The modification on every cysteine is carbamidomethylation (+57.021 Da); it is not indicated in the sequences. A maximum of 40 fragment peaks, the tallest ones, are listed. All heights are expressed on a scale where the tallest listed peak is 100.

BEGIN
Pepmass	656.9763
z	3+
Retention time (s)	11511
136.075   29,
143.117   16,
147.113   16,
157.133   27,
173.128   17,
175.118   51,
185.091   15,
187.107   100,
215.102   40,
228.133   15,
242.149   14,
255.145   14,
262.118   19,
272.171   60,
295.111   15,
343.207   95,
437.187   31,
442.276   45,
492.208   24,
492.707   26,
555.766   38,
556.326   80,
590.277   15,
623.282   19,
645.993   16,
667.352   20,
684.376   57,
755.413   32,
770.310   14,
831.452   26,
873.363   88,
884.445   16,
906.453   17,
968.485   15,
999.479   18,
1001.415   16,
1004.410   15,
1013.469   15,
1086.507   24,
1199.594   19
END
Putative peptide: DVFNFM[+15.9949]LSDEAQNVAPR (confidence 0.99)
Formula: C85H129N23O29S
Fragment assignments: [(175.118, "y1"), (187.107, "a2"), (215.102, "b2"), (255.145, "y2-NH3"), (262.118, "FN internal"), (272.171, "y2"), (295.111, "FM[+15.9949] internal"), (343.207, "y3"), (442.276, "y4"), (623.282, "b5"), (667.352, "y6-NH3"), (684.376, "y6"), (755.413, "y7"), (770.310, "b6"), (884.445, "y8"), (999.479, "y9"), (1086.507, "y10"), (1199.594, "y11")]

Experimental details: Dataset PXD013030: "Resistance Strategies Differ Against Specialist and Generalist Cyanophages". Sample conditions: organism: Synechococcus; treatment: cyanophage infection. Digestion was done with trypsin. How were the spectra acquired? On Q Exactive, using HCD.